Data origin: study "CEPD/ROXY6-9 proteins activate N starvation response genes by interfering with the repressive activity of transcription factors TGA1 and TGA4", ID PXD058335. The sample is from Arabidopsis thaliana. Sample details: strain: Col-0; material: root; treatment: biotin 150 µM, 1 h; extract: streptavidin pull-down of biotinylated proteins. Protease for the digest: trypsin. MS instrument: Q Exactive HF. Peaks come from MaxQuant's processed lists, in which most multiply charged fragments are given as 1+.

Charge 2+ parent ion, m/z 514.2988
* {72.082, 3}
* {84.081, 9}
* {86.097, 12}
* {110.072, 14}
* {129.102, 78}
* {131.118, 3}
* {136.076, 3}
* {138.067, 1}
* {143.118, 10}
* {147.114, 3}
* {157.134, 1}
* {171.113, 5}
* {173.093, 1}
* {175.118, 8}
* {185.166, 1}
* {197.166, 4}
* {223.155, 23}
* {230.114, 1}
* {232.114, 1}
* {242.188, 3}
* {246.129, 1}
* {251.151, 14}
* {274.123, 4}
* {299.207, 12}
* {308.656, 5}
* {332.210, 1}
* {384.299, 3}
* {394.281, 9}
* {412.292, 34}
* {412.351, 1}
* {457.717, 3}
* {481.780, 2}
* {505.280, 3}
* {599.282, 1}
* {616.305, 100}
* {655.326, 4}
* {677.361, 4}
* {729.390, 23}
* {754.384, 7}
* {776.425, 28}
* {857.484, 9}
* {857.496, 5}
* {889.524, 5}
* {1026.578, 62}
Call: GLKIPQSER
Probability: 99%
PTMs: none
Elemental formula: C44H78N14O14
Monoisotopic mass: 1026.5822 Da
Precursor mass error: +0.8 ppm
Bonds covered: 4 of 8
Order taken from the database: G1-L2, P5-E8
Fragment assignments: 84.081 -> Imm-K-NH3 | 86.097 -> Imm-L/I | 143.118 -> a2 | 171.113 -> b2 | 175.118 -> y1 | 242.188 -> internal-LK | 299.207 -> b3 | 308.656 -> y5^2 | 384.299 -> a4 | 394.281 -> b4-H2O | 412.292 -> b4 | 599.282 -> y5-NH3 | 616.305 -> y5 | 729.390 -> y6 | 857.484 -> y7